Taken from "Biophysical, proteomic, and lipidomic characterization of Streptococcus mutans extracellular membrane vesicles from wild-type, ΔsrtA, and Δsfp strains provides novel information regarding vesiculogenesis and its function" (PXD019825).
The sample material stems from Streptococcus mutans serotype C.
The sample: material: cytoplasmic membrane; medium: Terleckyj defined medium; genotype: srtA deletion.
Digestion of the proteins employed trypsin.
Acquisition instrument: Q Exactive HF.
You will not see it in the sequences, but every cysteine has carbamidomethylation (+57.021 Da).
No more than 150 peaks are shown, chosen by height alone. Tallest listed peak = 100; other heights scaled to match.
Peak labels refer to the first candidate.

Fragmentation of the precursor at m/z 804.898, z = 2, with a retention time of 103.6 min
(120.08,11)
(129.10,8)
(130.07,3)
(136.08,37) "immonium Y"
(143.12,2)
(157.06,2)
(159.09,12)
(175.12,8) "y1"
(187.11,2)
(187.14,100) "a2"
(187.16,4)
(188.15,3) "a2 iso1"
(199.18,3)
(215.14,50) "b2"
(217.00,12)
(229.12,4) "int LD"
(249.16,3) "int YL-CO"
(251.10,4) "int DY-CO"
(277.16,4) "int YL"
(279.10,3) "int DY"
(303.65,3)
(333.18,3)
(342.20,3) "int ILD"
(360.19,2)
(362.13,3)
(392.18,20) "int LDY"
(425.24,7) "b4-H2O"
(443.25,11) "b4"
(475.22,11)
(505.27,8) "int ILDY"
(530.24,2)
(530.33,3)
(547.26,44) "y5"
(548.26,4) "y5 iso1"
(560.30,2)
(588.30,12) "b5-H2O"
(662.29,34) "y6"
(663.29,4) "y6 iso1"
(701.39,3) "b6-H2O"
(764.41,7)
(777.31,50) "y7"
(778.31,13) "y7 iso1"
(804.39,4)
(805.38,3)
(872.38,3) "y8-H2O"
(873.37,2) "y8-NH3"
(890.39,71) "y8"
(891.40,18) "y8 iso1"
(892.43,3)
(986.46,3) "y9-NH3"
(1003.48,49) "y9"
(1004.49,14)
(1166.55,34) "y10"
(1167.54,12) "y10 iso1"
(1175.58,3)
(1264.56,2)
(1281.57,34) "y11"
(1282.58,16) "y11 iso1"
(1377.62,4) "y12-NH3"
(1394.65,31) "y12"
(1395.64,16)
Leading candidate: TILDYLIDDGNSNR - high, 99%
Modifications: none
Theoretical neutral mass: 1607.7791 Da
Bonds covered: 9 of 13
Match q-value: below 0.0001
Organism: Streptococcus mutans
Order not shown by the fragments: T1-I2, G10-N13